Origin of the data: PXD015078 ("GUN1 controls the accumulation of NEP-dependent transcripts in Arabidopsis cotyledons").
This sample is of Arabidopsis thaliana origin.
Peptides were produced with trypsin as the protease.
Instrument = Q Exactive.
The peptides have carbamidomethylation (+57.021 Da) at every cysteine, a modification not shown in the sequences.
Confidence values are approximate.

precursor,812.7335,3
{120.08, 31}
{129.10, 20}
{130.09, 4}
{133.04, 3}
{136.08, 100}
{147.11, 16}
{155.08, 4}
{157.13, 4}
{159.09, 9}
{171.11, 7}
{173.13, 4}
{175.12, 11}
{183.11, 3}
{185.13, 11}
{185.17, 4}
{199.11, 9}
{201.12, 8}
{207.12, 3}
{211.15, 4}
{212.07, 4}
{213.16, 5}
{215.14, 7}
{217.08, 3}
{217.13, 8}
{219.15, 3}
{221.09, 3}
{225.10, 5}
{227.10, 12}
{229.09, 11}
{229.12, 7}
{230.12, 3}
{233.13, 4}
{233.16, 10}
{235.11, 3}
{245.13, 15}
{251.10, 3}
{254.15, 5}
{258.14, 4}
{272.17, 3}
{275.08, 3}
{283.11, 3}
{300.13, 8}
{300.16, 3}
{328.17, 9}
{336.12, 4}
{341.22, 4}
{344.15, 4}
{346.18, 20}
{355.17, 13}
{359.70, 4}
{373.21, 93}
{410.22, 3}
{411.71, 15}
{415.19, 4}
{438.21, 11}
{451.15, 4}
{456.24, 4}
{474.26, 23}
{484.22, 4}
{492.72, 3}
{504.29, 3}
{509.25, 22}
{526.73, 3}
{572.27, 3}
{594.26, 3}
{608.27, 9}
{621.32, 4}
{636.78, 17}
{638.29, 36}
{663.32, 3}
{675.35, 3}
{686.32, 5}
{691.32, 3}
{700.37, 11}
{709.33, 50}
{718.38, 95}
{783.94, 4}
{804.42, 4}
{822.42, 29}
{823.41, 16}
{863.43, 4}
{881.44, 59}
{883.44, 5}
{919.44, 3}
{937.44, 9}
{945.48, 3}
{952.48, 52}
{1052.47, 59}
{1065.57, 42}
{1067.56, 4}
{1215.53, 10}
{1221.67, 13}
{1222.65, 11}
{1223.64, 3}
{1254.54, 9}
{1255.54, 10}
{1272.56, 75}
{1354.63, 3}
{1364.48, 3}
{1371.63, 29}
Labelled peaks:
ion	m/z
y1 +K	147.11
y3 +PE	373.21
y4 +T	474.26
y5 +F	621.32
y6 +P	718.38
y6^2	359.70
y7 +Y	881.44
y8 +A	952.48
y9 +L	1065.57
y11 +GV	1221.67
b2 +HS	225.10
b4 +NV	438.21
b5 +A	509.25
b6 +E	638.29
b7 +A	709.33
b7^2	355.17
b8 +I	822.42
b8^2	411.71
b9 +D	937.44
b10 +D	1052.47
b10^2	526.73
b11 +Y	1215.53
b11^2	608.27
b12 +G	1272.56
b12^2	636.78
b13 +V	1371.63
b13^2	686.32
y1-H2O	129.10
y1-NH3	130.09
y2-H2O	258.14
y4-H2O	456.24
y4-NH3^2	229.12
y6-H2O	700.37
y7-H2O	863.43
b7-H2O	691.32
b9-H2O	919.44
b12-H2O	1254.54
b12-NH3	1255.54
a4	410.22
internal-AI-CO	157.13
internal-VA	171.11
internal-AI	185.13
internal-VL-CO	185.17
internal-TP	199.11
internal-AY-CO	207.12
internal-VL	213.16
internal-PF-CO	217.13
internal-YG	221.09
internal-PE	227.10
internal-AY	235.11
internal-PF	245.13
internal-PFT-H2O	328.17
internal-DYG	336.12
internal-GVLA	341.22
internal-IDD	344.15
internal-PFT	346.18
internal-AIDD	415.19
internal-DDYG	451.15
internal-PFTPE	572.27
Imm-F	120.08
Imm-Y	136.08
Possible sequences:
1) HSNVAEAIDDYGVLAYPFTPEK, probability 99%
Molecular formula: C111H162N26O36 | Precursor mass error: +5.8 ppm | Matched intensity: 85% | Measured neutral mass: 2435.179 Da | Residues the ladder does not order: H1-S2, N3-V4, P20-E21